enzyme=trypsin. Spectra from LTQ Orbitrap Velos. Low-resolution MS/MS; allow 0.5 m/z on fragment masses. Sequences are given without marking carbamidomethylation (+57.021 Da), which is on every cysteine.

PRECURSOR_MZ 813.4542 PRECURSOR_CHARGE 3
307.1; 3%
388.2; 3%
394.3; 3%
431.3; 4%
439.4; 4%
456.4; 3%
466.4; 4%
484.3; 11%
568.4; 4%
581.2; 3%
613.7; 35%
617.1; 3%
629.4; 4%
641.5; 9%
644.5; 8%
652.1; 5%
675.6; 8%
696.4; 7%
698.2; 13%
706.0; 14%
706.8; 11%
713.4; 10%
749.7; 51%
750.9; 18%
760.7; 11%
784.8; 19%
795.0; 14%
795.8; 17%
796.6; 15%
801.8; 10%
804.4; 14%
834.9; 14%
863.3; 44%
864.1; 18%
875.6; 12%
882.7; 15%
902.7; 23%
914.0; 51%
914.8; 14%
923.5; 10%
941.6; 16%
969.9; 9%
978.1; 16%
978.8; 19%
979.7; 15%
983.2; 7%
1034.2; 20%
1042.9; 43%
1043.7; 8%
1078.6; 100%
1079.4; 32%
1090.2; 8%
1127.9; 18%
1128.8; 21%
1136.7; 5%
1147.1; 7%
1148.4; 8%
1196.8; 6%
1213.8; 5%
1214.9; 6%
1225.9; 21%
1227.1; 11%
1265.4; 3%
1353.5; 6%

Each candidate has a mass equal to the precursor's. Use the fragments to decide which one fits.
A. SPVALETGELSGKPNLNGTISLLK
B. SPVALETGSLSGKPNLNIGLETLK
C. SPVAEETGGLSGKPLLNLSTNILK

Chosen: C (SPVAEETGGLSGKPLLNLSTNILK).

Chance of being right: 99%
Assignments: 456.4 a5, 466.4 b5-H2O, 484.3 b5, 613.7 y11 2+, 675.6 y6, 696.4 b7-H2O, 706.0 y13 2+, 749.7 y14 2+, 784.8 y23 3+, 834.9 y16 2+, 863.3 y17 2+, 882.7 b18 2+, 902.7 y8, 914.0 y18 2+, 923.5 b10-H2O, 941.6 b10, 978.1 y19 2+, 1042.9 y20 2+, 1078.6 y21 2+, 1090.2 b22 2+, 1127.9 y22 2+, 1128.8 y10, 1196.8 b13-NH3, 1213.8 b13, 1225.9 y11, 1227.1 y11 M+1